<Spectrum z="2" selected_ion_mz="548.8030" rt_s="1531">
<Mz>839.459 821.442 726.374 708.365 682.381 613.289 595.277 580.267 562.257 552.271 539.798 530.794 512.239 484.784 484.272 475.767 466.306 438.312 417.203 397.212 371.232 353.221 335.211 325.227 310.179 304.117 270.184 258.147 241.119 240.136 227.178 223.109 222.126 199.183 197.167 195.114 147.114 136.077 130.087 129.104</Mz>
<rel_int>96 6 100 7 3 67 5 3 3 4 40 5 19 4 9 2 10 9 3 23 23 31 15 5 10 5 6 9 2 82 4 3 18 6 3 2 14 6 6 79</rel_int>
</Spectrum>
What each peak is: y1 +K (147.114) | y2 +Y (310.179) | y3 +S (397.212) | y4 +D (512.239) | y5 +T (613.289) | y6 +L (726.374) | y7 +I (839.459) | b2 +EK (258.147) | b3 +I (371.232) | y1-H2O (129.104) | y1-NH3 (130.087) | y5-H2O (595.277) | y6-H2O (708.365) | y7-H2O (821.442) | y8-NH3²⁺ (475.767) | b2-H2O (240.136) | b2-NH3 (241.119) | b3-H2O (353.221) | b4-H2O (466.306) | b6-H2O (682.381) | parent-H2O²⁺ (539.798) | int IL-CO (199.183) | int IL (227.178) | int TDS (304.117) | int LTDS (417.203) | Y immonium (136.077)
Proposed peptide: EKILTDSYK
Confidence: 0.99
Could also be: none found
Calculated monoisotopic mass: 1095.5812 Da
Error: +9.3 ppm
Protein match: Basic helix-loop-helix ARNT-like protein 2 (BMAL2, Q8WYA1)
Position in protein: 428-436
Species: Homo sapiens
Measured neutral mass: 1095.591 Da
Stretches of unproven order: E1-K2

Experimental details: The material is from Homo sapiens. The proteins had been digested by trypsin. Ion dissociation was performed by HCD.